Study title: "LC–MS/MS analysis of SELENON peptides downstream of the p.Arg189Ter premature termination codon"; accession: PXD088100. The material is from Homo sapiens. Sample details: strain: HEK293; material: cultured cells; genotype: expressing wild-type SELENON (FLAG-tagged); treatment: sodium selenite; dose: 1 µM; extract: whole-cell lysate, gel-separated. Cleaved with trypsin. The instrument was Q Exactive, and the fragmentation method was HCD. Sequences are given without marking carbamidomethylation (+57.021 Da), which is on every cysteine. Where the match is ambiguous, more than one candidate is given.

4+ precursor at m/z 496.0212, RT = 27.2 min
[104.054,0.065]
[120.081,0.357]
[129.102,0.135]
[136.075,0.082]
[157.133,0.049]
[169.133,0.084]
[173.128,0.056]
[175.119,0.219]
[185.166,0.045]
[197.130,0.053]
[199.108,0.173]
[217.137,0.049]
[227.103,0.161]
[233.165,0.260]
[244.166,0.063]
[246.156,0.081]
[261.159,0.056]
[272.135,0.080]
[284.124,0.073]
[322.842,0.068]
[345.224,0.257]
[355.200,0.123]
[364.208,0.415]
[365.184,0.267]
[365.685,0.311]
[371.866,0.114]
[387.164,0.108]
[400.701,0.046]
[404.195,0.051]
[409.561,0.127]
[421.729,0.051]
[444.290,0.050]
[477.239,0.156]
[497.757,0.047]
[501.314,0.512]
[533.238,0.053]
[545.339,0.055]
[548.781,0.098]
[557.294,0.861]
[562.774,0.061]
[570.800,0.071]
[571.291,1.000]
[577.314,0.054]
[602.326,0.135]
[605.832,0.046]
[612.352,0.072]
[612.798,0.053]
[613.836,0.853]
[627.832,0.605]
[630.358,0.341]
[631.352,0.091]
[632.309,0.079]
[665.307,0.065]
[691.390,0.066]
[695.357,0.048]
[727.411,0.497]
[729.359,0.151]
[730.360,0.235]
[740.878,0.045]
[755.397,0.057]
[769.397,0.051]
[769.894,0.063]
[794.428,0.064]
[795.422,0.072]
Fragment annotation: 175.119 y1 +R; 246.156 y2 +A; 345.224 y3 +V; 444.290 y4 +V; 501.314 y5 +G; 630.358 y6 +E; 727.411 y7 +P; 364.208 y7²⁺; 272.135 b2 +RD; 387.164 b3 +D; 400.701 b6²⁺ +KER; 497.757 b8²⁺ +PP; 571.291 b9²⁺ +F; 627.832 b10²⁺ +I; 740.878 b12²⁺ +PE; 769.397 b13²⁺ +G; 612.352 y6-H2O; 355.200 y7-H2O²⁺; 562.774 b9-NH3²⁺; 199.108 int PE-CO; 227.103 int PE; 233.165 int FI-CO; 261.159 int FI; 284.124 int PEG; 120.081 Imm-F; 769.894 b13²⁺+i
Proposed sequence: RDDKERPPFIPEGVVAR 99%
Mods: none
Elemental formula: C87H141N27O26
Precursor error: +0.8 ppm
Backbone bonds with an ion: 12 of 16
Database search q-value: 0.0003
From protein: GTP-binding protein 4 (GTPBP4, Q9BZE4)
Species: Homo sapiens
Measured neutral mass: 1980.056 Da